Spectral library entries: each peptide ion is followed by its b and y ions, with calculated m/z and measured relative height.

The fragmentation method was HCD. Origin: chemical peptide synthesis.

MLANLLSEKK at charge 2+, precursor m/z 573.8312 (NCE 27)
147.113	21	y(1)
245.132	46	b(2)
275.208	17	y(2)
316.169	15	b(3)
404.250	2	y(3)
416.250	3	y(7)++
430.212	7	b(4)
451.769	28	y(8)++
491.282	18	y(4)
508.311	23	y(9)++
543.296	10	b(5)
604.366	25	y(5)
656.380	5	b(6)
717.451	12	y(6)
831.493	32	y(7)
872.455	3	b(8)
902.531	100	y(8)
1015.615	15	y(9)

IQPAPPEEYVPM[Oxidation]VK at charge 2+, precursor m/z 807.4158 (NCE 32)
147.113	2	y(1)
242.150	34	b(2)
246.181	2	y(2)
339.203	3	b(3)
410.240	2	b(4)
490.269	26	y(4)
554.273	8	y(9)++
589.338	3	y(5)
602.800	100	y(10)++
686.844	3	y(12)++
752.401	2	y(6)
881.444	3	y(7)
1010.486	2	y(8)
1107.539	9	y(9)
1204.592	18	y(10)
1275.629	1	y(11)
1372.682	12	y(12)

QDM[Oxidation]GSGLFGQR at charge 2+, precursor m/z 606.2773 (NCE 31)
175.119	19	y(1)
244.093	15	b(2)
303.178	8	y(2)
360.199	69	y(3)
391.128	6	b(3)
484.735	6	y(9)++
507.267	87	y(4)
620.352	23	y(5)
677.373	100	y(6)
764.405	38	y(7)
821.426	96	y(8)
968.462	23	y(9)
1083.489	12	y(10)

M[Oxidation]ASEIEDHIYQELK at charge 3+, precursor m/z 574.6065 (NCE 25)
147.113	6	y(1)
219.080	30	b(2)
260.197	15	y(2)
306.112	3	b(3)
389.239	1	y(3)
435.154	2	b(4)
465.187	4	b(8)++
465.756	7	y(7)++
517.298	2	y(4)
521.729	2	b(9)++
523.269	15	y(8)++
548.238	1	b(5)
587.791	32	y(9)++
644.333	26	y(10)++
667.290	3	b(11)++
680.361	13	y(5)
708.854	19	y(11)++
731.811	5	b(12)++
752.370	100	y(12)++
787.888	30	y(13)++
793.445	6	y(6)
930.504	2	y(7)
1045.531	1	y(8)
1174.574	1	y(9)

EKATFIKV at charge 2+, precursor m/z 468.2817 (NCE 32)
118.086	22	y(1)
246.181	100	y(2)
258.145	11	b(2)
329.182	16	b(3)
359.265	19	y(3)
403.760	14	y(7)++
409.742	27	b(7)++
430.230	4	b(4)
506.334	17	y(4)
577.298	10	b(5)
607.381	22	y(5)
678.419	55	y(6)
690.382	13	b(6)
806.513	3	y(7)
818.477	9	b(7)

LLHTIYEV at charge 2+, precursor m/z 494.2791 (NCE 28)
118.086	100	y(1)
227.175	5	b(2)
247.129	8	y(2)
364.234	21	b(3)
371.218	3	b(6)++
435.740	7	b(7)++
437.737	8	y(7)++
465.282	40	b(4)
578.366	47	b(5)
741.429	45	b(6)
870.472	59	b(7)
874.467	31	y(7)

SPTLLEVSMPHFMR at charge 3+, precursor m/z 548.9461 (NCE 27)
175.119	5	y(1)
185.092	28	b(2)
286.140	22	b(3)
295.647	6	y(4)++
306.159	5	y(2)
344.173	43	y(5)++
399.224	13	b(4)
409.694	9	y(6)++
453.210	25	y(7)++
502.744	34	y(8)++
512.308	9	b(5)
567.265	54	y(9)++
590.287	10	y(4)
623.807	95	y(10)++
641.350	8	b(6)
680.349	36	y(11)++
687.340	100	y(5)
730.873	35	y(12)++
735.860	3	b(13)++
740.419	4	b(7)
779.399	2	y(13)++
818.380	17	y(6)
827.451	5	b(8)
905.412	51	y(7)
1004.480	22	y(8)
1133.523	15	y(9)
1246.607	6	y(10)

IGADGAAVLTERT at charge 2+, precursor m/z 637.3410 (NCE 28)
120.066	3	y(1)
171.113	55	b(2)
242.150	30	b(3)
276.167	9	y(2)
357.177	35	b(4)
405.209	14	y(3)
414.198	14	b(5)
485.235	18	b(6)
506.257	48	y(4)
516.770	2	y(10)++
552.288	8	y(11)++
556.273	14	b(7)
577.812	8	b(12)++
580.799	4	y(12)++
619.341	100	y(5)
655.341	14	b(8)
718.409	71	y(6)
768.425	4	b(9)
789.446	88	y(7)
860.484	27	y(8)
917.505	52	y(9)
1032.532	46	y(10)
1103.569	18	y(11)
1160.591	49	y(12)

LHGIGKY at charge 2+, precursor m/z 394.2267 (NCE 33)
182.081	75	y(1)
251.150	100	b(2)
308.172	68	b(3)
310.176	14	y(2)
337.685	85	y(6)++
367.198	22	y(3)
421.256	10	b(4)
478.277	13	b(5)
480.282	4	y(4)
537.303	43	y(5)
674.362	12	y(6)

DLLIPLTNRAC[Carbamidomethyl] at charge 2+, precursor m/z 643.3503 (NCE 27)
179.048	3	y(1)
229.118	35	b(2)
342.202	94	b(3)
416.211	24	y(7)++
455.286	12	b(4)
472.753	6	y(8)++
520.230	1	y(4)
621.277	3	y(5)
734.361	2	y(6)
831.414	100	y(7)
944.498	5	y(8)

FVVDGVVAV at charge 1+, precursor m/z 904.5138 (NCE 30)
189.123	5	y(2)
247.144	48	b(2)
346.213	26	b(3)
461.239	16	b(4)
518.261	100	b(5)
617.329	70	b(6)
716.398	11	b(7)
787.435	8	b(8)

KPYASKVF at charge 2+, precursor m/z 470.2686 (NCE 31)
166.086	100	y(1)
226.155	30	b(2)
265.155	30	y(2)
338.195	8	b(6)++
387.729	25	b(7)++
389.218	10	b(3)
393.250	13	y(3)
406.221	47	y(7)++
460.255	18	b(4)
480.282	13	y(4)
547.287	100	b(5)
551.319	27	y(5)
675.382	90	b(6)
714.382	30	y(6)
774.451	23	b(7)
811.435	60	y(7)